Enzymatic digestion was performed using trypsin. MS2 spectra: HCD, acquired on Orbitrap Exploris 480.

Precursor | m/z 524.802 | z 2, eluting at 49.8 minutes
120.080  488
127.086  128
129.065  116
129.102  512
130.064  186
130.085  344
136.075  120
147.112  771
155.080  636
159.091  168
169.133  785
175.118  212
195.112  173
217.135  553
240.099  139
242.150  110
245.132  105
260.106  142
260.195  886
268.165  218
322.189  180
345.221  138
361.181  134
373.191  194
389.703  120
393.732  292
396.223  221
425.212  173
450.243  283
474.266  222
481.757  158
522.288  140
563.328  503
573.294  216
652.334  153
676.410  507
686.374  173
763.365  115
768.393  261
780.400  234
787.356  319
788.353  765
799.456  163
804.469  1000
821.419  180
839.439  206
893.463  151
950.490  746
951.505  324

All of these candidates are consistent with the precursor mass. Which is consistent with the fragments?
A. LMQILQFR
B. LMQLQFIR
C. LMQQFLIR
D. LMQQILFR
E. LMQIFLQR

A fits best.

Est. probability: 99%
Annotation:
- immonium F, 120.08
- y1, 175.12
- a2, 217.14
- b2, 245.13
- y2, 322.19
- b3, 373.19
- y3, 450.24
- y4, 563.33
- y5, 676.41
- y6, 804.47